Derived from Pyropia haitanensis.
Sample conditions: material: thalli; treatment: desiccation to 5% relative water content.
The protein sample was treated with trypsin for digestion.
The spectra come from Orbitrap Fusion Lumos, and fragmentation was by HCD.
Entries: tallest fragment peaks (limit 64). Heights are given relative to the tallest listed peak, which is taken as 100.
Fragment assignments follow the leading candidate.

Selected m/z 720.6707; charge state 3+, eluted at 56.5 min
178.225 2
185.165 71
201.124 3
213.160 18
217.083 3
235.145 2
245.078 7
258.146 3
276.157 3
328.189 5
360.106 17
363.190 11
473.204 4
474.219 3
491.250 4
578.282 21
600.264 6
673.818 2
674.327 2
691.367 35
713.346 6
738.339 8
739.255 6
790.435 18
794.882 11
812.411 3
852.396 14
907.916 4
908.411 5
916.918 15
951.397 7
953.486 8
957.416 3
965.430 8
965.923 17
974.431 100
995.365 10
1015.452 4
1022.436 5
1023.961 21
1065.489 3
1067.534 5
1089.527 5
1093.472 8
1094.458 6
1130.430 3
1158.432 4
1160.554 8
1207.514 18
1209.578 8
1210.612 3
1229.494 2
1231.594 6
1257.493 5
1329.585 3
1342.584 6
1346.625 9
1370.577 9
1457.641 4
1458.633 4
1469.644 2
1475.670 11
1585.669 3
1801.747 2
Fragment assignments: y2 +EK = 276.157, y3 +S = 363.190, y4 +Q = 491.250, y5 +S = 578.282, y6 +L = 691.367, y7 +V = 790.435, y9 +NY = 1067.534, y12 +D(na)AA = 1346.625, y12++ = 673.818, y13 +E = 1475.670, y13++ = 738.339, y14++ +I = 794.882, y15++ +D = 852.396, y16++ +E = 916.918, y17++ +D = 974.431, y18++ +V = 1023.961, b2 +LV = 213.160, b3 +D = 328.189, b8 = 951.397, b9 +A = 1022.436, b10 +A = 1093.472, b11 +N = 1207.514, b12 +Y = 1370.577, b13 +V = 1469.644, y2-H2O = 258.146, y4-NH3 = 474.219, y13-NH3 = 1458.633, y16-H2O++ = 907.916, y16-NH3++ = 908.411, y17-H2O++ = 965.430, y17-NH3++ = 965.923, y18-NH3++ = 1015.452, a2 = 185.165, a12 = 1342.584, LS internal = 201.124, SE internal = 217.083, DE internal = 245.078, DED internal = 360.106
Suggested sequence: LVDEDIEDAANYVLSQSEK with a sodium ion in place of a proton (+21.982 Da) (unlocalised), 90%